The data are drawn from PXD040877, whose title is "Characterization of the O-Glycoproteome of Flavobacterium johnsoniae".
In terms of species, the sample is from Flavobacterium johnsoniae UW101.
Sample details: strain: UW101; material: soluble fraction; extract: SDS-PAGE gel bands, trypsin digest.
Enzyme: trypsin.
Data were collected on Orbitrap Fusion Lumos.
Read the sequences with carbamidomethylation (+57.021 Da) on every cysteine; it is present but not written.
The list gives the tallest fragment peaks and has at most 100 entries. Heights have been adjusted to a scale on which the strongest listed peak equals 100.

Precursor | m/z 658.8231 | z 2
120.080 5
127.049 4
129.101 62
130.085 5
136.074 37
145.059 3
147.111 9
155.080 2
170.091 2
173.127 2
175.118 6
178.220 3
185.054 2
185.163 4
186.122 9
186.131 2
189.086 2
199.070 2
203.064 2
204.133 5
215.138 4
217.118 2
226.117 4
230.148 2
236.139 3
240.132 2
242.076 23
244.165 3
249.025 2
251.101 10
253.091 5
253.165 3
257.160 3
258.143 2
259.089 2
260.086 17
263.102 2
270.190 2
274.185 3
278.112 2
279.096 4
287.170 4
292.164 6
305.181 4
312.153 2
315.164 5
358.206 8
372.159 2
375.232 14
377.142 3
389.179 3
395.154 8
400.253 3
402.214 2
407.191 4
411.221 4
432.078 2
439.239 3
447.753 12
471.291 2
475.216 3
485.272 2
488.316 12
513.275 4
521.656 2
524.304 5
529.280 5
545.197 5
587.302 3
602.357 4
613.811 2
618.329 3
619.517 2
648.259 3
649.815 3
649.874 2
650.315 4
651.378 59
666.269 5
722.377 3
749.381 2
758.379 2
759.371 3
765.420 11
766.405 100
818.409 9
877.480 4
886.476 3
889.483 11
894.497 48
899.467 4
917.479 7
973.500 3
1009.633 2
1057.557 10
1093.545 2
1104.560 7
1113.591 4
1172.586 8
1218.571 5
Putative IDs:
  GSDYKDYITAR(me2) [80%]
Peak assignments: 766.405 y6 | 651.378 y5 | 894.497 y7 | 136.074 imm(Y) | 242.076 b3-H2O | 260.086 b3 | 375.232 y3 | 488.316 y4 | 447.753 y7 2+ | 251.101 internal DY-CO | 1057.557 y8 | 186.122 y1-NH3 | 1172.586 y9 | 358.206 y3-NH3 | 292.164 internal YK | 529.280 y8 2+ | 666.269 b6 | 127.049 b2-H2O | 279.096 internal DY | 650.315 prec-NH3 2+ | 407.191 internal DYK | 215.138 internal IT | 145.059 b2 | 439.239 y7-NH3 2+ | 274.185 y2 | 648.259 b6-H2O | 257.160 y2-NH3 | 649.815 prec-H2O 2+ | 185.054 internal SD-H2O | 749.381 y6-NH3 | 471.291 y4-NH3 | 203.064 internal SD